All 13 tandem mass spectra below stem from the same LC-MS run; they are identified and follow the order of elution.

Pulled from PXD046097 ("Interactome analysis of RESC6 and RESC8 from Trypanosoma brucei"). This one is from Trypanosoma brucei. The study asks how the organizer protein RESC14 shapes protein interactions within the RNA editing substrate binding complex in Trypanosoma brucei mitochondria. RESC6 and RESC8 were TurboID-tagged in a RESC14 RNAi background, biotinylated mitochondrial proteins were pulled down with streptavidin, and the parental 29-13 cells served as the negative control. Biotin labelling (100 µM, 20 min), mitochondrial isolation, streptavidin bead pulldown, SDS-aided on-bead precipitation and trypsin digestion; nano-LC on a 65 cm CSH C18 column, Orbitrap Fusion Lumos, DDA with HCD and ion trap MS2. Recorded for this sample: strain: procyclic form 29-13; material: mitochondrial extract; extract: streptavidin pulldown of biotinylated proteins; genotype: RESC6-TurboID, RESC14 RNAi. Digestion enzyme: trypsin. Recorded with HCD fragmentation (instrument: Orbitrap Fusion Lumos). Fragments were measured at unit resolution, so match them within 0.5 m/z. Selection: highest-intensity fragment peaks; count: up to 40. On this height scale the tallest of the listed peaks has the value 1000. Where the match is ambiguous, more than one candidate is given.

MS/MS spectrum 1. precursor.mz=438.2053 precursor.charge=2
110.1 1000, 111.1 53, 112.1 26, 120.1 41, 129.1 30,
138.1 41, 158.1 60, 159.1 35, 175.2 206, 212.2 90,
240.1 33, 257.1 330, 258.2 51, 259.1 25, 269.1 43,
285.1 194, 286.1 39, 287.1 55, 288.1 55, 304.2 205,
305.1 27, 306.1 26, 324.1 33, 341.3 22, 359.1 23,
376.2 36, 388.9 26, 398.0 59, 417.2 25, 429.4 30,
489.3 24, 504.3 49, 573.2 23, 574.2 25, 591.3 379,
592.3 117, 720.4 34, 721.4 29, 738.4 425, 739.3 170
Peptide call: HFSAEER, confident
Calculated monoisotopic mass: 874.3933 Da; Error: +3.1 ppm; Intensity explained: 54%; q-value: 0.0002
Fragment assignments: 120.1 -> F immonium; 158.1 -> y(1)-NH3; 175.2 -> y(1); 257.1 -> a(2); 285.1 -> b(2); 304.2 -> y(2); 504.3 -> y(4); 573.2 -> y(5)-H2O; 574.2 -> y(5)-NH3; 591.3 -> y(5); 592.3 -> y(5) isotope; 720.4 -> y(6)-H2O; 738.4 -> y(6); 739.3 -> y(6) isotope

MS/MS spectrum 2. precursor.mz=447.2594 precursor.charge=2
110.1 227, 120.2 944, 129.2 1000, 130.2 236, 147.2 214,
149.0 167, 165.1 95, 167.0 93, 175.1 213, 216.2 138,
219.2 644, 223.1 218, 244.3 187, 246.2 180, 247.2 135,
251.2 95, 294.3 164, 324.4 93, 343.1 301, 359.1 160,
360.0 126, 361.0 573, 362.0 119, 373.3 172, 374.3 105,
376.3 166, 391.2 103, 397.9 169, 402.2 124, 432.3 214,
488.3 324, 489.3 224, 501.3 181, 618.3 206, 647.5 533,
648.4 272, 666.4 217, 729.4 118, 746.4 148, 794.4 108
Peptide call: FVSKGEVK, confident
Calculated monoisotopic mass: 892.5018 Da; Error: +2.7 ppm; Intensity explained: 36%; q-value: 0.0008
Fragment assignments: 129.2 -> y(1)-H2O; 147.2 -> y(1); 219.2 -> a(2); 246.2 -> y(2); 247.2 -> b(2); 324.4 -> y(6)²⁺; 432.3 -> y(4); 501.3 -> b(5)-H2O; 647.5 -> y(6); 729.4 -> b(7)-H2O; 746.4 -> y(7)

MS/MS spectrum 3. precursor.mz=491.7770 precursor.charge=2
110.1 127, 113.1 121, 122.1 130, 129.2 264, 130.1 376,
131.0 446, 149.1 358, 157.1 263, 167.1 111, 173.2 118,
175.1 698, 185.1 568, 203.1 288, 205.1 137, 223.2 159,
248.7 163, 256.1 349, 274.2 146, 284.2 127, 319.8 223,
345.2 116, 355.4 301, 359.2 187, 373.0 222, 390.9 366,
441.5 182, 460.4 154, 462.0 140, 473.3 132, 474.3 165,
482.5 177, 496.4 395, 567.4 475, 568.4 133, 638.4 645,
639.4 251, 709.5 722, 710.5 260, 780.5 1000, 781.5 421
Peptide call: TTAAAAHALR, confident
Calculated monoisotopic mass: 981.5356 Da; Error: +3.9 ppm; Intensity explained: 71%; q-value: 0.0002
Fragment assignments: 110.1 -> H immonium; 157.1 -> y(1)-H2O; 175.1 -> y(1) or a(2); 185.1 -> b(2)-H2O; 203.1 -> b(2); 256.1 -> b(3)-H2O; 274.2 -> b(3); 284.2 -> y(5)²⁺; 319.8 -> y(6)²⁺; 345.2 -> b(4); 355.4 -> y(7)²⁺; 359.2 -> y(3); 390.9 -> y(8)²⁺; 441.5 -> y(9)²⁺; 496.4 -> y(4); 567.4 -> y(5); 568.4 -> y(5) isotope; 638.4 -> y(6); 639.4 -> y(6) isotope; 709.5 -> y(7); 710.5 -> y(7) isotope; 780.5 -> y(8); 781.5 -> y(8) isotope

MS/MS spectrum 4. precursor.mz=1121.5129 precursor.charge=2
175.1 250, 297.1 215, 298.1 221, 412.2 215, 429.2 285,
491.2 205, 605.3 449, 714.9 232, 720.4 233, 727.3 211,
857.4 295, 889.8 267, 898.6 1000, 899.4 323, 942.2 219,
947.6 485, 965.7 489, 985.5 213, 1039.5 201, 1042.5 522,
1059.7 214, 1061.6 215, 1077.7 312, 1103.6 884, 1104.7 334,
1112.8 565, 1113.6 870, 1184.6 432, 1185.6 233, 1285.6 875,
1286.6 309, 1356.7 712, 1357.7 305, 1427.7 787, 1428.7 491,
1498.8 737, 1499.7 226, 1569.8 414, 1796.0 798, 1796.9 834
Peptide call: SGNTSPEAAAATAAGQHDNTTGGR, confident
Calculated monoisotopic mass: 2241.0006 Da; Error: +4.7 ppm; Intensity explained: 73%; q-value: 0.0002
Fragment assignments: 175.1 -> y(1); 429.2 -> b(5)-H2O; 491.2 -> y(5); 605.3 -> y(6); 720.4 -> y(7); 727.3 -> b(8)-NH3; 857.4 -> y(8); 898.6 -> y(19)²⁺; 942.2 -> y(20)²⁺; 985.5 -> y(9); 1042.5 -> y(10); 1112.8 -> p-H2O²⁺; 1113.6 -> y(11); 1184.6 -> y(12); 1185.6 -> y(12) isotope; 1285.6 -> y(13); 1286.6 -> y(13) isotope; 1356.7 -> y(14); 1357.7 -> y(14) isotope; 1427.7 -> y(15); 1428.7 -> y(15) isotope; 1498.8 -> y(16); 1499.7 -> y(16) isotope; 1569.8 -> y(17); 1796.0 -> y(19); 1796.9 -> y(19) isotope

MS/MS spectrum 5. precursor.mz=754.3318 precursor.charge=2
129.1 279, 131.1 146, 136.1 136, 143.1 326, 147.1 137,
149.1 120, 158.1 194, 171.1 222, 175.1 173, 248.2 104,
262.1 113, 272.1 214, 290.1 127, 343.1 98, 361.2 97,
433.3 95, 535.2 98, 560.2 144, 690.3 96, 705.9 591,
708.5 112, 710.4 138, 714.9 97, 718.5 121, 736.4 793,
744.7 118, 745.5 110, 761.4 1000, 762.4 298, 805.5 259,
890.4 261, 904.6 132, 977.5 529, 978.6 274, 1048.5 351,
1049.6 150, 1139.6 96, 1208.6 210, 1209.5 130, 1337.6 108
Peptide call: GIEC[Carbamidomethyl]ASEPEC[Carbamidomethyl]ISR, confident
Calculated monoisotopic mass: 1506.6443 Da; Error: +3.2 ppm; Intensity explained: 53%; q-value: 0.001
Fragment assignments: 143.1 -> a(2); 158.1 -> y(1)-NH3; 171.1 -> b(2); 175.1 -> y(1); 262.1 -> y(2); 272.1 -> a(3); 535.2 -> y(4); 761.4 -> y(6); 762.4 -> y(6) isotope; 890.4 -> y(7); 977.5 -> y(8); 978.6 -> y(8) isotope; 1048.5 -> y(9); 1049.6 -> y(9) isotope; 1208.6 -> y(10); 1209.5 -> y(10) isotope; 1337.6 -> y(11)

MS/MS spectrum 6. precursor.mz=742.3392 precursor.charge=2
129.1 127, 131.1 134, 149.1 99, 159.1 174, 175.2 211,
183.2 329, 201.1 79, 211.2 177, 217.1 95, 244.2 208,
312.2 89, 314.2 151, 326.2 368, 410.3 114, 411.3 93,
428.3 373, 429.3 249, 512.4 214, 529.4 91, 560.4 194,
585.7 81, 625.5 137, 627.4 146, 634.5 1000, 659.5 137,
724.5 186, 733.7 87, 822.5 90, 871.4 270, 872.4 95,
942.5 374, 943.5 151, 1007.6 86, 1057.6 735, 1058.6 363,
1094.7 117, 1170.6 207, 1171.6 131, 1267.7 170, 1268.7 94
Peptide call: TDPLDAEDDSLHR, confident
Calculated monoisotopic mass: 1482.6587 Da; Error: +3.5 ppm; Intensity explained: 62%; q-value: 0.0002
Fragment assignments: 175.2 -> y(1); 217.1 -> b(2); 312.2 -> y(2); 314.2 -> b(3); 410.3 -> b(4)-NH3; 512.4 -> y(4); 529.4 -> y(9)²⁺; 625.5 -> y(11)-H2O²⁺; 627.4 -> y(5); 634.5 -> y(11)²⁺; 724.5 -> b(7)-H2O or y(6)-H2O; 733.7 -> p-H2O²⁺; 871.4 -> y(7); 872.4 -> y(7) isotope; 942.5 -> y(8); 943.5 -> y(8) isotope; 1057.6 -> y(9); 1058.6 -> y(9) isotope; 1170.6 -> y(10); 1171.6 -> y(10) isotope; 1267.7 -> y(11); 1268.7 -> y(11) isotope

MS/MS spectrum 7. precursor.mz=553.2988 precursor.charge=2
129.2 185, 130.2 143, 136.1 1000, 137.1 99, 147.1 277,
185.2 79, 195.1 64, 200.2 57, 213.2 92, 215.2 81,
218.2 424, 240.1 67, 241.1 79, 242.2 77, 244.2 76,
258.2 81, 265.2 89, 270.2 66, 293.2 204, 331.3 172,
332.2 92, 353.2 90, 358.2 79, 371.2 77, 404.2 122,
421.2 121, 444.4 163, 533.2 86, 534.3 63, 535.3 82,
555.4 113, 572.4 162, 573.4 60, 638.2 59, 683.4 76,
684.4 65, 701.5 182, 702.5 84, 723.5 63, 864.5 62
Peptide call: LEDIFGVNAK, confident
Calculated monoisotopic mass: 1104.5815 Da; Error: +1.4 ppm; Intensity explained: 21%; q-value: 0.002
Fragment assignments: 129.2 -> y(1)-H2O; 147.1 -> y(1); 200.2 -> y(2)-H2O; 215.2 -> a(2); 218.2 -> y(2); 358.2 -> b(3)

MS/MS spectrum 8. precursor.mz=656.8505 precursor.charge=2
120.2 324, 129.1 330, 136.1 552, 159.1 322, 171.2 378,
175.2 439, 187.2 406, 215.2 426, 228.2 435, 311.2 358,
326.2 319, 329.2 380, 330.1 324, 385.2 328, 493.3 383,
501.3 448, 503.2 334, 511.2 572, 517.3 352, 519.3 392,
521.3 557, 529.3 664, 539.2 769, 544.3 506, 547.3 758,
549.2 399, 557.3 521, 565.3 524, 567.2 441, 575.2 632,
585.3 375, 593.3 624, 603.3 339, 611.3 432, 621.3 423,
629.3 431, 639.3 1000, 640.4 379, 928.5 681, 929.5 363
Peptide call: VATLGFSLYGER, fairly confident
Calculated monoisotopic mass: 1311.6823 Da; Error: +3.2 ppm; Intensity explained: 19%; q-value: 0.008
Fragment assignments: 120.2 -> F immonium; 136.1 -> Y immonium; 171.2 -> b(2); 175.2 -> y(1); 385.2 -> b(4); 521.3 -> y(9)²⁺; 928.5 -> y(8); 929.5 -> y(8) isotope

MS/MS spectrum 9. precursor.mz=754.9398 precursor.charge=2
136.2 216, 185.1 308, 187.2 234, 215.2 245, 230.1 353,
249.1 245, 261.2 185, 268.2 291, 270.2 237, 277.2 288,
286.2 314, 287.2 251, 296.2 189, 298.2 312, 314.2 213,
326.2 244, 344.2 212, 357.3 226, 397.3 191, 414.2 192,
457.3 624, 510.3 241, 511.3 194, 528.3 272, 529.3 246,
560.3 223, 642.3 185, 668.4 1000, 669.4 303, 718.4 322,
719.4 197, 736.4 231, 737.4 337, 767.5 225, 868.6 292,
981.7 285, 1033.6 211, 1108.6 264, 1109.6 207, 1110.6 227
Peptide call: ALTLELTVPNPVNK, confident
Calculated monoisotopic mass: 1507.8610 Da; Error: +2.7 ppm; Intensity explained: 41%; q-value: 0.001
Fragment assignments: 185.1 -> b(2); 261.2 -> y(2); 268.2 -> b(3)-H2O; 286.2 -> b(3); 457.3 -> y(4); 510.3 -> b(5)-H2O; 528.3 -> b(5); 668.4 -> y(6); 669.4 -> y(6) isotope; 767.5 -> y(7); 868.6 -> y(8); 981.7 -> y(9); 1110.6 -> y(10)

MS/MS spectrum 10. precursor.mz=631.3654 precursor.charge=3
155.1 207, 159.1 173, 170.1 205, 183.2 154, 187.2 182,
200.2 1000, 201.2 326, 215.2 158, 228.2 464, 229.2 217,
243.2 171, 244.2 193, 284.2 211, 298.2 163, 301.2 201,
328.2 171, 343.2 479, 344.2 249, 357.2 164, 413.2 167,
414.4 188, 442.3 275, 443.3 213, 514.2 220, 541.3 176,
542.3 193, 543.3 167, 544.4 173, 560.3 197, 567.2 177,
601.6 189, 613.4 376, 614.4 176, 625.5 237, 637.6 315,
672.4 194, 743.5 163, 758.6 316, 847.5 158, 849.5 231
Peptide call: QAVAARPTAPWAALEVLK, fairly confident
Calculated monoisotopic mass: 1891.0680 Da; Error: +3.4 ppm; Intensity explained: 31%; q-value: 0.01
Fragment assignments: 159.1 -> W immonium; 183.2 -> b(2)-NH3; 200.2 -> b(2); 514.2 -> y(9)²⁺; 601.6 -> y(5); 625.5 -> p-H2O³⁺; 637.6 -> b(13)-H2O²⁺; 672.4 -> y(6); 743.5 -> y(7); 758.6 -> b(15)-H2O²⁺

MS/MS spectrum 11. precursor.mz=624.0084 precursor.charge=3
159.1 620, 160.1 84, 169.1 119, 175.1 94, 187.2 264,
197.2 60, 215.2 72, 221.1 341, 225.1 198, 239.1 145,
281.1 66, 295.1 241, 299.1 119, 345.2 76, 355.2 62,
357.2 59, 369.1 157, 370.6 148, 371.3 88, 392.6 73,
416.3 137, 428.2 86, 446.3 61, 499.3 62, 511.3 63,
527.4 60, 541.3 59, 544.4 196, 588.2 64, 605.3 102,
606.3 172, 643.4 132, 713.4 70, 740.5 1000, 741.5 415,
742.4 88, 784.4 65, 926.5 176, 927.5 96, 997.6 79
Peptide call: TIC[Carbamidomethyl]ALATAAAWPVQGLAR, confident
Calculated monoisotopic mass: 1868.9931 Da; Error: +5.5 ppm; Intensity explained: 63%; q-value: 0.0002
Fragment assignments: 159.1 -> W immonium; 175.1 -> y(1); 187.2 -> a(2); 197.2 -> b(2)-H2O; 215.2 -> b(2); 357.2 -> b(3)-H2O; 416.3 -> y(4); 428.2 -> b(4)-H2O or b(9)-H2O²⁺; 446.3 -> b(4); 499.3 -> y(9)²⁺; 527.4 -> y(5)-NH3; 541.3 -> b(5)-H2O; 544.4 -> y(5); 605.3 -> b(12)-H2O²⁺; 643.4 -> y(6); 713.4 -> b(7)-H2O; 740.5 -> y(7); 741.5 -> y(7) isotope; 784.4 -> b(8)-H2O; 926.5 -> y(8); 927.5 -> y(8) isotope; 997.6 -> y(9)

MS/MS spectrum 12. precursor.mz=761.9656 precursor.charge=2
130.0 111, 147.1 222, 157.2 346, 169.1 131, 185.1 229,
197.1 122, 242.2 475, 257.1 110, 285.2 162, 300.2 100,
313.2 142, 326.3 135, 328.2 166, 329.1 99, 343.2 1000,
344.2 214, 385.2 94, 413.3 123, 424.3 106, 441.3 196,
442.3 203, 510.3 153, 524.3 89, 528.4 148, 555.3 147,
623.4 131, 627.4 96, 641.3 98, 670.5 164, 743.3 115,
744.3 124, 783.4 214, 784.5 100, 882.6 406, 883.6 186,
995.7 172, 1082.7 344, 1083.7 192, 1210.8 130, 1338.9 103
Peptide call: ALGAQSIVLDLVPVK, confident
Calculated monoisotopic mass: 1521.9130 Da; Error: +2.4 ppm; Intensity explained: 81%; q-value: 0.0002
Fragment assignments: 130.0 -> y(1)-NH3; 147.1 -> y(1); 157.2 -> a(2); 185.1 -> b(2); 242.2 -> b(3); 285.2 -> a(4); 313.2 -> b(4); 326.3 -> y(3)-NH3; 343.2 -> y(3); 413.3 -> a(5); 424.3 -> y(4)-H2O or b(5)-NH3; 441.3 -> b(5); 442.3 -> y(4); 510.3 -> b(6)-H2O; 528.4 -> b(6); 555.3 -> y(5); 623.4 -> b(7)-H2O; 641.3 -> b(7); 670.5 -> y(6); 783.4 -> y(7); 784.5 -> y(7) isotope; 882.6 -> y(8); 883.6 -> y(8) isotope; 995.7 -> y(9); 1082.7 -> y(10); 1083.7 -> y(10) isotope; 1210.8 -> y(11); 1338.9 -> y(13)

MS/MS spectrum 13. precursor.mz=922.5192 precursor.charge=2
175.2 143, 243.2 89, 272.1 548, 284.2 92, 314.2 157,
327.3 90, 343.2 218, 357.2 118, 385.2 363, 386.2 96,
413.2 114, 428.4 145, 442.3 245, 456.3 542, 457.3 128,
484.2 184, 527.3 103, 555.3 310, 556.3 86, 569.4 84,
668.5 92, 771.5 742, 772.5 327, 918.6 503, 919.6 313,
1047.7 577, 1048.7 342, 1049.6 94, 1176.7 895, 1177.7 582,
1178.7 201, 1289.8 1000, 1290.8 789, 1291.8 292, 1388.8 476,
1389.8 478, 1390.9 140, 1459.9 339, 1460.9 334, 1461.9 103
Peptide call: AAEIAVLEEFPTATIIR, confident
Calculated monoisotopic mass: 1843.0091 Da; Error: +8.0 ppm; Intensity explained: 83%; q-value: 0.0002
Fragment assignments: 175.2 -> y(1); 272.1 -> b(3); 357.2 -> a(4); 385.2 -> b(4); 386.2 -> b(4) isotope; 428.4 -> a(5); 456.3 -> b(5); 457.3 -> b(5) isotope; 527.3 -> a(6); 555.3 -> b(6); 556.3 -> b(6) isotope; 668.5 -> b(7); 771.5 -> y(7); 772.5 -> y(7) isotope; 918.6 -> y(8); 919.6 -> y(8) isotope; 1047.7 -> y(9); 1048.7 -> y(9) isotope; 1176.7 -> y(10); 1177.7 -> y(10) isotope; 1289.8 -> y(11); 1290.8 -> y(11) isotope; 1388.8 -> y(12); 1389.8 -> y(12) isotope; 1459.9 -> y(13); 1460.9 -> y(13) isotope